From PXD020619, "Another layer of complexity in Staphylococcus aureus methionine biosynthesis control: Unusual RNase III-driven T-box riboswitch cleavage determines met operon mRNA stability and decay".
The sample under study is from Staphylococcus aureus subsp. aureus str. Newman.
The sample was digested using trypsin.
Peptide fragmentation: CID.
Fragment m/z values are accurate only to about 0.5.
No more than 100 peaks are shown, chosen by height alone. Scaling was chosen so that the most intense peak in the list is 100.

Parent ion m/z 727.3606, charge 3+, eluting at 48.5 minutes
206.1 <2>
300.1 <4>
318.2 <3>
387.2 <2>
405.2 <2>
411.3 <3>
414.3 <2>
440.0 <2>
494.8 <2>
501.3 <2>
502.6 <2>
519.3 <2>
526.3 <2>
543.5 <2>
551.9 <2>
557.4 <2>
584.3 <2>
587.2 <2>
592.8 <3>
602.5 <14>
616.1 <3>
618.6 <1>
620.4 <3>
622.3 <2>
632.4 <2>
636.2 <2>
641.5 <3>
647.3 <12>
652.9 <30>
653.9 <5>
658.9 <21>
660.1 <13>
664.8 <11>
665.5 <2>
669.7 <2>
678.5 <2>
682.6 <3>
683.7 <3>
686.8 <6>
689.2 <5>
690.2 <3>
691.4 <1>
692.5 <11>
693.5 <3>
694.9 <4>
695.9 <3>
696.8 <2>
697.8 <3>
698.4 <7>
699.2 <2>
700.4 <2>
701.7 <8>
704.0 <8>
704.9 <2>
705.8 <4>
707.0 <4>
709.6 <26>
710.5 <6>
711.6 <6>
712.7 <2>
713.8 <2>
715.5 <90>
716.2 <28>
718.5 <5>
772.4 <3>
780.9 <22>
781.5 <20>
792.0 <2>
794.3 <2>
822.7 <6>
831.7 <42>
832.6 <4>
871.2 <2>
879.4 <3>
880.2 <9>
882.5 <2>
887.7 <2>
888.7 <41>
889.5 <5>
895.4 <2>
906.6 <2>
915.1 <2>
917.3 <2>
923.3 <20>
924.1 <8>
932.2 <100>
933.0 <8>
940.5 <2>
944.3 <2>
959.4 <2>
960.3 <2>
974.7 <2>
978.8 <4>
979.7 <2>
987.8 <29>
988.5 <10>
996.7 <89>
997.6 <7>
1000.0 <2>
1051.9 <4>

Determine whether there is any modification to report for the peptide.
No, there is none to report.

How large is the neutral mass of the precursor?
2179.060 Da. Working: subtract the proton mass 1.00728 from the m/z, then multiply by 3.

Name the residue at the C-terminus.
K, that is, lysine.

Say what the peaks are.
ion	m/z
y9+	988.5
y10++ +N	551.9
y11++ +T	602.5
y14++ +NQD	780.9
y15++ +T	831.7
y16++ +N	888.7
y17++ +S	932.2
y18++ +E	996.7
y18+++	664.8
b3+ +STE	318.2
b6+ +SNT	620.4
b12++	647.3
y18-H2O++	987.8
y19-H2O+++	692.5
b3-H2O+	300.1
b7-H2O+	716.2
y17-H2O++ or y17-NH3++	923.3

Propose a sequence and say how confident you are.
  STESNTNQDTNTTKDVIALK (confidence 0.99)

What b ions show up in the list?
b3, b6 and b12.

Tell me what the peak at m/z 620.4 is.
m/z: 620.4 | Ion: b6+ | Description: the first 6 residues (STESNT), charge 1+

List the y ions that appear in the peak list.
y9, y10, y11, y14, y15, y16, y17 and y18.